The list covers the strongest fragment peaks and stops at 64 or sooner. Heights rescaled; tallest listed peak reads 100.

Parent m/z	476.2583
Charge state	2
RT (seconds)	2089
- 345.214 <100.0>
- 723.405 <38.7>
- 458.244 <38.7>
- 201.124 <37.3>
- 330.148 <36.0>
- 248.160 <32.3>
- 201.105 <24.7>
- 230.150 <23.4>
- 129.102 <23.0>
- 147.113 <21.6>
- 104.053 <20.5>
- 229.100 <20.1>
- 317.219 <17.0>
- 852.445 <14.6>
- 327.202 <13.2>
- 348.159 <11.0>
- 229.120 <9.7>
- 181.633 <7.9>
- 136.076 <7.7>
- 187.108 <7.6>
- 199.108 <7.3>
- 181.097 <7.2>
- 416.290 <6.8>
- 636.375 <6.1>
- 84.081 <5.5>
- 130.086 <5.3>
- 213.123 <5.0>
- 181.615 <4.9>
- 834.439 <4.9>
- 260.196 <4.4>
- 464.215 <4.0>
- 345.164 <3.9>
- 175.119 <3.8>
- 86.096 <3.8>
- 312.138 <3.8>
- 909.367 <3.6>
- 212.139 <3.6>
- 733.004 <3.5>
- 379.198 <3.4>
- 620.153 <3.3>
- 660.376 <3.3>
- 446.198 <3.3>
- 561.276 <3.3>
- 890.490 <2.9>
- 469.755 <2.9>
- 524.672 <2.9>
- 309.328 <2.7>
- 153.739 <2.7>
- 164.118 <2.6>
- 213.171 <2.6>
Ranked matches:
- VESGYVGLK (prob. 0.99)
Formula: C43H70N10O14
Theoretical neutral mass: 950.5073 Da
Error: -5.5 ppm
Share of listed intensity explained: 33%
Bonds covered: 7 of 8
Protein: Mannosyl-oligosaccharide 1,2-alpha-mannosidase MNS1 (MNS1, Q9C512)
Organism: Arabidopsis thaliana
Order not shown by the fragments: G4-Y5
Annotated peaks: Imm-K-NH3 at 84.081, Imm-L/I at 86.096, y1-H2O at 129.102, y1-NH3 at 130.086, Imm-Y at 136.076, y1 at 147.113, a2 at 201.124, b2 at 229.120, y2 at 260.196, y3 at 317.219, y4 at 416.290, y6 at 636.375, y7 at 723.405, y8-H2O at 834.439, y8 at 852.445

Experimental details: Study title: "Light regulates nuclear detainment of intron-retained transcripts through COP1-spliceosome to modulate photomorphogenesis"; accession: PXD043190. Organism: Arabidopsis thaliana. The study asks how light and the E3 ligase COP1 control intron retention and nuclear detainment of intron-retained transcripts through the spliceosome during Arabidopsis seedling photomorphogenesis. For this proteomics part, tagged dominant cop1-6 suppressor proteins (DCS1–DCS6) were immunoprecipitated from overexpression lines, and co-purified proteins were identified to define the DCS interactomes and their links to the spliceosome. Conditions of this sample: genotype: DCS2 overexpression (YFP tag); treatment: immunoprecipitation bait DCS2 (YFP tag). Digested with trypsin. Fragment spectra were generated by HCD and measured on Orbitrap Fusion.